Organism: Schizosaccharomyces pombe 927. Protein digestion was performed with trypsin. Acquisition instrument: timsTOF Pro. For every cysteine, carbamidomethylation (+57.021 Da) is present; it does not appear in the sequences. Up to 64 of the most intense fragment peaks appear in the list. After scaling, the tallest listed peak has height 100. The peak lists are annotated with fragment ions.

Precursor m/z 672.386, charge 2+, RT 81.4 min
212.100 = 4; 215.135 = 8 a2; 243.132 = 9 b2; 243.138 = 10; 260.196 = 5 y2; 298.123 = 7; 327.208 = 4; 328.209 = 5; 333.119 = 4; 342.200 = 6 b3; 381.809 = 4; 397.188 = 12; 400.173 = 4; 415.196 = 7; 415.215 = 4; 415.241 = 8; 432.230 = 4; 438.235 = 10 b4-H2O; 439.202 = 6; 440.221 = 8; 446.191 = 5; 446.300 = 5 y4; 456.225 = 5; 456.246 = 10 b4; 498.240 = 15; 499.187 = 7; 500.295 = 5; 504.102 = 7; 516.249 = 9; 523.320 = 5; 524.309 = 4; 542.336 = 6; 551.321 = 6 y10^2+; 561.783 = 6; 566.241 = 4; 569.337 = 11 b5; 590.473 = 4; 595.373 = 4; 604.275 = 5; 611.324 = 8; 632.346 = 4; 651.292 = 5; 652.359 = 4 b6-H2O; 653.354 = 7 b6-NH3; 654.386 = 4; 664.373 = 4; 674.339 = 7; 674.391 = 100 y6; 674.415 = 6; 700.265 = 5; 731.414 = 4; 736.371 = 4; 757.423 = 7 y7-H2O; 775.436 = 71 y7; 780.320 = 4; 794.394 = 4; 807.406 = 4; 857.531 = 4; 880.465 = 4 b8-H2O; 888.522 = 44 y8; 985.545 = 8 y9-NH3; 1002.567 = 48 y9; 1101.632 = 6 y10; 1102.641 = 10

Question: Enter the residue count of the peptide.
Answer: Residues: 12.

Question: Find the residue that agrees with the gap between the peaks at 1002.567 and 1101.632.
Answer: gap=99.065; residue=valine (V); residue mass=99.068

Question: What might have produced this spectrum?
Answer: EIVNLTPMSVIK 0.99

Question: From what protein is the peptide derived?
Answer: Mitochondrial intermembrane space import and assembly protein 40 (mia40, P87059), residues 300 to 311.

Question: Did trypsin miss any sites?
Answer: No.

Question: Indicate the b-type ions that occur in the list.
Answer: b2, b3, b4 and b5.

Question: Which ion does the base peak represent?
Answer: m/z 674.391 is identified as y6, representing the last 6 residues (PMSVIK), charge 1+.